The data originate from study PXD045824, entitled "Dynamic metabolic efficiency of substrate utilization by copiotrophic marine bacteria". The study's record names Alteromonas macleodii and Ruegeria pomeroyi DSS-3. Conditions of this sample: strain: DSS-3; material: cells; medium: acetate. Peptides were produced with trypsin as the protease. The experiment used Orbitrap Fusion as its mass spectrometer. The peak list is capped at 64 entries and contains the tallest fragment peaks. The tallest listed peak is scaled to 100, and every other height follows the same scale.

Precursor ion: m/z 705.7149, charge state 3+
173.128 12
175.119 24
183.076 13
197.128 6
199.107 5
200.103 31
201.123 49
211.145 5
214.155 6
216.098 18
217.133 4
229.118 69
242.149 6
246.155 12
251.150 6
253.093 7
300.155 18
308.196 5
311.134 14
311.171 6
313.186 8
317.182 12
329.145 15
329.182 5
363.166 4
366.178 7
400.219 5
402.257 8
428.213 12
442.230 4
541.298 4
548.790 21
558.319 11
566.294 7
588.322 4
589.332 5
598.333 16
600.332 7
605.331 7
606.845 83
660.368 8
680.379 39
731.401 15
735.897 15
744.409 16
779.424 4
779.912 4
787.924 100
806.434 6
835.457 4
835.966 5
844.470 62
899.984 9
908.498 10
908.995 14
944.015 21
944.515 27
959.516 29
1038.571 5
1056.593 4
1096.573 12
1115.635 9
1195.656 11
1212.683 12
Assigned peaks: y(1) +R (175.119); y(3) +AR (402.257); y(5) +GE (588.322); y(10) (1115.635); y(10)++ (558.319); y(11) +P (1212.683); y(11)++ (606.845); y(12)++ +F (680.379); y(13)++ +Q (744.409); y(14)++ +S (787.924); y(15)++ +L (844.470); y(16)++ +Q (908.498); y(17)++ +A (944.015); b(2) +VE (229.118); b(3) +A (300.155); b(4) +Q (428.213); b(5) +L (541.298); y(11)-NH3 (1195.656); y(11)-NH3++ (598.333); y(13)-NH3++ (735.897); y(15)-H2O++ (835.457); y(16)-NH3++ (899.984); a(2) (201.123); a(4) (400.219); internal AQ (200.103); internal PL (211.145); internal QL-CO (214.155); internal SQ (216.098); internal QL (242.149); internal PPL (308.196); internal EAQ-H2O (311.134); internal QLS-H2O (311.171); internal AQL (313.186); internal EAQ (329.145); internal QLS (329.182); internal SQF (363.166); internal EAQL (442.230); y(15)-H2O++ 13C (835.966); y(16)++ 13C (908.995); y(17)++ 13C (944.515)
Putative peptide: VEAQLSQFPPLVFAGEARR
Confidence: high, 99%
PTMs: none; Elemental formula: C96H151N27O27; Matched intensity: 78%; Backbone bonds with an ion: 11 of 18; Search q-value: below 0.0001; Species: Ruegeria pomeroyi; Neutral mass: 2114.123 Da; Residues the ladder does not order: V1-E2, P10-A14, G15-E16, A17-R18